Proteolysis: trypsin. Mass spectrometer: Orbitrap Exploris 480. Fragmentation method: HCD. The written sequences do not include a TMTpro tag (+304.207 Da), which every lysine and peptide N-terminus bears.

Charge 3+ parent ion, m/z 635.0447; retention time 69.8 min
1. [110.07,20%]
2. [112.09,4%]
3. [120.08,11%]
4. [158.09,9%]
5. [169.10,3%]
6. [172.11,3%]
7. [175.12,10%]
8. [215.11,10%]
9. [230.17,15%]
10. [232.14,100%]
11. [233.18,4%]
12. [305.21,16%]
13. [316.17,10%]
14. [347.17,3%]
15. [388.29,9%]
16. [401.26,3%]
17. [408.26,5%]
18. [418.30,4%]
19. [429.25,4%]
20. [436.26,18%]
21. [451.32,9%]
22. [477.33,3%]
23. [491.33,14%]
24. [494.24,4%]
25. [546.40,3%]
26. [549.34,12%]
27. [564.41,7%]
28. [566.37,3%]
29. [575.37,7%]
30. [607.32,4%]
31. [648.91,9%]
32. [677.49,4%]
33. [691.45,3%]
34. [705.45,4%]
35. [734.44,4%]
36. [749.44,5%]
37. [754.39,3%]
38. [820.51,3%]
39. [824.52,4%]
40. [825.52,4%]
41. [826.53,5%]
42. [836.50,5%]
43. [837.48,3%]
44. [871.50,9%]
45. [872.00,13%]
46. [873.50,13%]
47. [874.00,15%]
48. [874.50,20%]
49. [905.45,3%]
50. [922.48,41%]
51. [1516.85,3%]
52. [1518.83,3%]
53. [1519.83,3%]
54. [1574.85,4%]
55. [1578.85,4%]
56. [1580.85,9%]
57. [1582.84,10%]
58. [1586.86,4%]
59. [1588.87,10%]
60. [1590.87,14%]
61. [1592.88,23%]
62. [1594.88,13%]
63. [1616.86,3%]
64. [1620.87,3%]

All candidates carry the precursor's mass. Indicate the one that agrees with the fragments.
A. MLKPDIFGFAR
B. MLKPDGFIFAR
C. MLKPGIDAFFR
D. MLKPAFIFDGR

D - MLKPAFIFDGR. b and y ion matches: 6 for A, 6 for B, 6 for C and 15 for D.

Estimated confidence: confident
Peaks accounted for: 112.09 R-NH3 immonium | 120.08 F immonium | 158.09 y1-NH3 | 169.10 int. PA | 175.12 y1 | 215.11 y2-NH3 | 232.14 y2 | 305.21 intact tag | 316.17 int. PAF | 347.17 y3 | 408.26 a1 | 429.25 int. PAFI | 436.26 b1 | 491.33 b3++ | 494.24 y4 | 546.40 int. LK | 549.34 b2 | 566.37 b5-H2O++ | 575.37 b5++ | 607.32 y5 | 648.91 b6++ | 705.45 b7++ | 734.44 y10++ | 754.39 y6 | 836.50 b9++ | 905.45 y8-NH3 | 922.48 y8